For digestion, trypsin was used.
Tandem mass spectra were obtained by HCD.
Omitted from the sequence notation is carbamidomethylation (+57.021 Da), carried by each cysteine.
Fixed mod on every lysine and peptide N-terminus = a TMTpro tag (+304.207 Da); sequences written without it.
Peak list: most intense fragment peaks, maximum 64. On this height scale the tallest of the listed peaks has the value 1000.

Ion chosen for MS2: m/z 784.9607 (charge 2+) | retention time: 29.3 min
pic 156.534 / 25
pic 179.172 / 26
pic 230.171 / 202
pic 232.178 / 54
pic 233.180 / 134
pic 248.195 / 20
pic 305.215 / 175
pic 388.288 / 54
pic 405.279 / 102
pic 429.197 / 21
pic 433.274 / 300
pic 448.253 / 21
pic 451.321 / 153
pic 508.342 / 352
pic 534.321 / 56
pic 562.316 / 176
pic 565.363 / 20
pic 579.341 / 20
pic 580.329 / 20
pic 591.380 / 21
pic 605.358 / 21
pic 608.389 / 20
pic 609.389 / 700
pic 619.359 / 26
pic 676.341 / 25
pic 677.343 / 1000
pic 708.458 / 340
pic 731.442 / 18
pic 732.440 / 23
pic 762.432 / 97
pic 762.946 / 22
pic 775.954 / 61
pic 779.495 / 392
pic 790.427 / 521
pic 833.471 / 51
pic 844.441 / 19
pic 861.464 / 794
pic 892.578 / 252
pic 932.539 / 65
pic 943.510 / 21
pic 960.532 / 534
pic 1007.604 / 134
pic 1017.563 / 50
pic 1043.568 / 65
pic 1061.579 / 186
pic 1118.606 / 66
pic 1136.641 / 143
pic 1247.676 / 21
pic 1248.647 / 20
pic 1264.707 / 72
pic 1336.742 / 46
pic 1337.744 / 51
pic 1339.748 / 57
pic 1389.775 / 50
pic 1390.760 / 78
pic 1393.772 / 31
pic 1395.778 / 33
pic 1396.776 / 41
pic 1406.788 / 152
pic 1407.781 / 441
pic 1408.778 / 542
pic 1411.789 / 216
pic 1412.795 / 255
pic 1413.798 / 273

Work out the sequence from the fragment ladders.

Precursor m/z = 784.9607, charge = 2+, neutral mass = 1567.907 Da.

y ladder (C-terminus first), start = water + proton (19.018):
y1 451.321: +432.303 = K(+304.21)
y2 508.342: +57.021 = G
y3 609.389: +101.047 = T
y4 708.458: +99.069 = V
y5 779.495: +71.037 = A
y6 892.578: +113.083 = L/I
y7 1007.604: +115.026 = D
y8 1136.641: +129.037 = E
The last y ion falls 432.27 short of MH+, which corresponds to Q with the terminal +304.21

Take a proton (1.007) as the start and read the b series from the N-terminus:
b1 433.274: +432.267 = Q with the terminal +304.21
b2 562.316: +129.042 = E
b3 677.343: +115.027 = D
b4 790.427: +113.084 = L/I
b5 861.464: +71.037 = A
b6 960.532: +99.068 = V
b7 1061.579: +101.047 = T
b8 1118.606: +57.027 = G
What is left from the last b ion to MH+ less water: 432.30 = K(+304.21)

The matched peptide is QEDIAVTGK, calculated mass 1567.907 Da. The mass differences alone cannot distinguish L from I.

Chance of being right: 99%
What each peak is:
mz,ion
451.32,y1+
508.34,y2+
609.39,y3+
708.46,y4+
779.50,y5+
892.58,y6+
1007.60,y7+
1136.64,y8+
433.27,b1+
562.32,b2+
677.34,b3+
790.43,b4+
861.46,b5+
960.53,b6+
1061.58,b7+
1118.61,b8+
591.38,y3-H2O+
844.44,b5-NH3+
943.51,b6-NH3+
1043.57,b7-H2O+
405.28,a1+
534.32,a2+
762.43,a4+
833.47,a5+
932.54,a6+
775.95,precursor-H2O++
429.20,int(EDIA)
305.22,intact tag